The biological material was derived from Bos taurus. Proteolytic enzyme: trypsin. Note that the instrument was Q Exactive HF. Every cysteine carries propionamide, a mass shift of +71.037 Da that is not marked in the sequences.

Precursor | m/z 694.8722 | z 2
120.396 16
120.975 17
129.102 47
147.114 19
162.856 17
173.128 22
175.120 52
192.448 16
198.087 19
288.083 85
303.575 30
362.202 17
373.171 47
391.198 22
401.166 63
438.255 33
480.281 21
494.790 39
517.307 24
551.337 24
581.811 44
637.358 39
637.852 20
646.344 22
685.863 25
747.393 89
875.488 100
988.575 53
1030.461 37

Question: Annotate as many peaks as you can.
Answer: 175.120: y1 +R, 517.307: y5, 646.344: y6 +E, 747.393: y7 +T, 875.488: y8 +K, 438.255: y8^2+, 988.575: y9 +I, 494.790: y9^2+, 551.337: y10^2+ +I, 637.358: y12^2+ +GD, 288.083: b3 +DGD, 401.166: b4 +I, 373.171: a4, 685.863: precursor-18^2+

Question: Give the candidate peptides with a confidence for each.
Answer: DGDIIKTEGATLR
Assignment confidence: 99%

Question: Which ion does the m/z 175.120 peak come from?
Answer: The ion y1 gives the peak at m/z 175.120; it corresponds to the last residue (R), charge 1+.

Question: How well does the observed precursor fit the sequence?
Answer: The m/z calculates to 694.8726, so the error is -0.6 ppm.